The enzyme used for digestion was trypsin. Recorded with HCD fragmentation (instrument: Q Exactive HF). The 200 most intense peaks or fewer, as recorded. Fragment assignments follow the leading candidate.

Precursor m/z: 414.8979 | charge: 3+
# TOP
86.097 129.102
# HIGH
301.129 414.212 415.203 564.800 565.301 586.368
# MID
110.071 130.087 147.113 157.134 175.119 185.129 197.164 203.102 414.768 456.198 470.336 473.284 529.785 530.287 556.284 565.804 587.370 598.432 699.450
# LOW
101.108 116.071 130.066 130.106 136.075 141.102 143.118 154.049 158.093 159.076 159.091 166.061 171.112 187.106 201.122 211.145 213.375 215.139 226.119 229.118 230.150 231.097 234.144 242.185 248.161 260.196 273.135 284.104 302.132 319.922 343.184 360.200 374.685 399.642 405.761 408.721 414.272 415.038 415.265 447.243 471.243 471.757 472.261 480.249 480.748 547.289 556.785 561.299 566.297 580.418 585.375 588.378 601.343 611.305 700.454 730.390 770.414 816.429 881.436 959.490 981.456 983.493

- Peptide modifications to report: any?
  Yes. Reportable: methylation on E4.

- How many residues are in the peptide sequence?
  The peptide has 11 residues.

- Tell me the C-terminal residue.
  K = lysine.

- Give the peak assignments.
  147.11 → y1 +K
234.14 → y2 +S
816.43 → y7
408.72 → y7++
959.49 → y8 +E[Methyl]
480.25 → y8++
529.79 → y9++ +V
565.30 → y10++ +A
185.13 → b2 +LA
129.10 → y1-H2O
130.09 → y1-NH3
343.18 → y6-NH3++
471.24 → y8-H2O++
157.13 → a2
414.21 → int E[Methyl]NR
86.10 → imm. L/I
101.11 → imm. K
130.11 → y1-H2O M+1
480.75 → y8++ M+1
530.29 → y9++ M+1
565.80 → y10++ M+1

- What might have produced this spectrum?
  LAVE[Methyl]NRPNTSK, 90%

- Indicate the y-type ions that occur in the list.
  y1, y2, y7, y8, y9 and y10.

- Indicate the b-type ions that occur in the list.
  b2.

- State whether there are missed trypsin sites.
  No site was missed.

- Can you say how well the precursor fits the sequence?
  Against the calculated m/z of 414.8982, the error is -0.7 ppm.